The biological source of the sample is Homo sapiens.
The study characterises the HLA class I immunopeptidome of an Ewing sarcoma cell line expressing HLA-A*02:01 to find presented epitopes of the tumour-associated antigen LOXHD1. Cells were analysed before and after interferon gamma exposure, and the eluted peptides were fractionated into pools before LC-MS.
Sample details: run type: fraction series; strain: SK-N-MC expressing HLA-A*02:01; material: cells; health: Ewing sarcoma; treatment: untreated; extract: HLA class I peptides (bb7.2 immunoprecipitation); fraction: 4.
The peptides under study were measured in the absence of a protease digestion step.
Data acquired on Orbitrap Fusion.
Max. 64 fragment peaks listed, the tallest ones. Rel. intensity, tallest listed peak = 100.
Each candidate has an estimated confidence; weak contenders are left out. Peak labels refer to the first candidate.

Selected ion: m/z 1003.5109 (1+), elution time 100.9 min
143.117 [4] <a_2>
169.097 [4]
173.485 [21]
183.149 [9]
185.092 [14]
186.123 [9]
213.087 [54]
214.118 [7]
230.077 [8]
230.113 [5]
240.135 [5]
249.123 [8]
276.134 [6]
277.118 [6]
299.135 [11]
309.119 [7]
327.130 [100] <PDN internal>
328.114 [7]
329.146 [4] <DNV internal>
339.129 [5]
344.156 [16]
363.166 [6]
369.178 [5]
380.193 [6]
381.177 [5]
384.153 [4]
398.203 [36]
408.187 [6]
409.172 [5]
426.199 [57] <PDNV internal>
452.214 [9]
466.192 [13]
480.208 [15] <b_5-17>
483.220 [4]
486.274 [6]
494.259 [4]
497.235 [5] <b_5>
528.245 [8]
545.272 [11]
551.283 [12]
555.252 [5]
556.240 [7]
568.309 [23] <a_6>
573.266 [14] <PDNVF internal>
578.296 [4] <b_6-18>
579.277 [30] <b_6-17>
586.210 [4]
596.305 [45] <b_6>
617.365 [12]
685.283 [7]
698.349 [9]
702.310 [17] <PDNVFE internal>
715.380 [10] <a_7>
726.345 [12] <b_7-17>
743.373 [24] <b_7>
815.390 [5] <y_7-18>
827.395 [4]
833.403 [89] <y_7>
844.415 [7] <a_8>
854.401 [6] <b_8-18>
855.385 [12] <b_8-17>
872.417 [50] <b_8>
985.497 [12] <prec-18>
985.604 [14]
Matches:
1. GLPDNVFEL (almost certain, 98%)
Chemical formula: C46H70N10O15 | Precursor error: +1.4 ppm | Intensity explained: 57% | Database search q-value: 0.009 | Protein match: Volume-regulated anion channel subunit LRRC8B (LRRC8B, Q6P9F7) | Position in protein: 431-439 | Species: Homo sapiens | Neutral mass: 1002.504 Da | Order taken from the database: G1-L2, P3-N5